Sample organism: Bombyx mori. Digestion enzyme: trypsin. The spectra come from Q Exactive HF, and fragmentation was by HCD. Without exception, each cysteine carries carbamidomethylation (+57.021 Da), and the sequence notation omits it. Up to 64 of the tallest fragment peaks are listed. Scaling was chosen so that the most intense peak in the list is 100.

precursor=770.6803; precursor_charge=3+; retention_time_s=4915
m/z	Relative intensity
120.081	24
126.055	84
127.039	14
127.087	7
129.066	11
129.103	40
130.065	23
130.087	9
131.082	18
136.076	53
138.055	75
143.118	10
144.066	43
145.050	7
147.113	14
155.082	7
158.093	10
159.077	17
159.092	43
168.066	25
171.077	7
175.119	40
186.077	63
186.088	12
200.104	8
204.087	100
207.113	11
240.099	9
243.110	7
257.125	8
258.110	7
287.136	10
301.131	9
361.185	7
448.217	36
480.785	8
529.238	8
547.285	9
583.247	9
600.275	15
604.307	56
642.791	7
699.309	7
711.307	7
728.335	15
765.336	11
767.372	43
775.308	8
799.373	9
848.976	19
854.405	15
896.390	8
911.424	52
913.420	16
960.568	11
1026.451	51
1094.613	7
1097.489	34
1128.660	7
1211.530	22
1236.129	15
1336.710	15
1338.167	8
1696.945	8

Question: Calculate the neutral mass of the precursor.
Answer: In daltons, 2309.019, from (m/z − 1.00728) × 3.

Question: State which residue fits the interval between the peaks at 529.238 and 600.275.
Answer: Spacing 71.037 -> alanine (A), residue mass 71.037.

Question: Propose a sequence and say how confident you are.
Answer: SAQQNAQANWNADGSYGVSADR - high, 99%

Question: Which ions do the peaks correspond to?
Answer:
131.082	a2+
136.076	imm. Y
158.093	y1-NH3+
159.077	b2+
159.092	imm. W
175.119	y1+
186.088	int NA
200.104	int AQ
243.110	int QN
257.125	int QQ
287.136	b3+
301.131	int NW
361.185	y3+
448.217	y4+
529.238	b5+
547.285	y5+
583.247	b6-NH3+
600.275	b6+
604.307	y6+
699.309	y13++
711.307	b7-NH3+
728.335	b7+
767.372	y7+
799.373	b8+
854.405	y8+
896.390	b9-NH3+
911.424	y9+
913.420	b9+
1026.451	y10+
1097.489	y11+
1211.530	y12+

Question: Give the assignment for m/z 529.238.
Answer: m/z 529.238 is b5+: the first 5 residues (SAQQN), charge 1+.